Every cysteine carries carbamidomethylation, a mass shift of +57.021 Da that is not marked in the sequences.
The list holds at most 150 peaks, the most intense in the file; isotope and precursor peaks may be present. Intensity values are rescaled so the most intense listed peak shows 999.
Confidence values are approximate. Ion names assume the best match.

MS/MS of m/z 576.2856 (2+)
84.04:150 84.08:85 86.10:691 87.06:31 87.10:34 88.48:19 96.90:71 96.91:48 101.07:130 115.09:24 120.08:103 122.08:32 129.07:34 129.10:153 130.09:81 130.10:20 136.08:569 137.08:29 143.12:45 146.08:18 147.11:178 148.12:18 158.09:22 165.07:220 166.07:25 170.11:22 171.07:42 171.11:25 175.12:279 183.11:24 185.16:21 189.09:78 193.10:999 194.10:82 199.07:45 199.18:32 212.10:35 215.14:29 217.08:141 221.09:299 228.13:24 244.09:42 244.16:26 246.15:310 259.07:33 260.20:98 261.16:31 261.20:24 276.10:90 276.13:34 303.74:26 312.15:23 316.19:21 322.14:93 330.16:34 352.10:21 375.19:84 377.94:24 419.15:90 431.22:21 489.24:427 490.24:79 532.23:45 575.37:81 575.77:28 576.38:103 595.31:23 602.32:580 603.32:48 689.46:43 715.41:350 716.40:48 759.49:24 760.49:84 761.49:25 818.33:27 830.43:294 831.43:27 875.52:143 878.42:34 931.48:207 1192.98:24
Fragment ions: 175.12 = y(1) +R; 246.15 = y(2) +A; 375.19 = y(3) +E; 489.24 = y(4) +N; 602.32 = y(5) +L; 715.41 = y(6) +L; 830.43 = y(7) +D; 931.48 = y(8) +T; 221.09 = b(2) +GY; 322.14 = b(3) +T; 158.09 = y(1)-NH3; 419.15 = b(4)-H2O; 532.23 = b(5)-H2O; 193.10 = a(2); 189.09 = TD-CO internal; 199.07 = TD-H2O internal; 217.08 = TD internal; 228.13 = LN internal; 244.09 = NE internal; 312.15 = TDL-H2O internal; 330.16 = TDL internal; 84.04 = imm E-H2O; 86.10 = imm L/I; 87.06 = imm N; 136.08 = imm Y; 87.10 = imm L/I 13C; 137.08 = imm Y 13C; 194.10 = a(2) 13C; 490.24 = y(4) 13C; 716.40 = y(6) 13C; 831.43 = y(7) 13C
Top candidate: GYTDLLNEAR
Match probability: 0.99
Modifications: none | Formula: C49H78N14O18 | Calculated mass: 1150.5619 Da | Share of listed intensity explained: 70% | Order taken from the database: G1-Y2

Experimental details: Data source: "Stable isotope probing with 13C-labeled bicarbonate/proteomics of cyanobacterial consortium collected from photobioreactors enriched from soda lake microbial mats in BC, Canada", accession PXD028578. The biological material was derived from Phormidium sp. OSCR. The sample: material: cell pellet; treatment: 13C-bicarbonate (2% 13C); setting: stirred photobioreactor, 16:8 h light:dark. enzyme=trypsin. Instrument and fragmentation method: Q Exactive, HCD.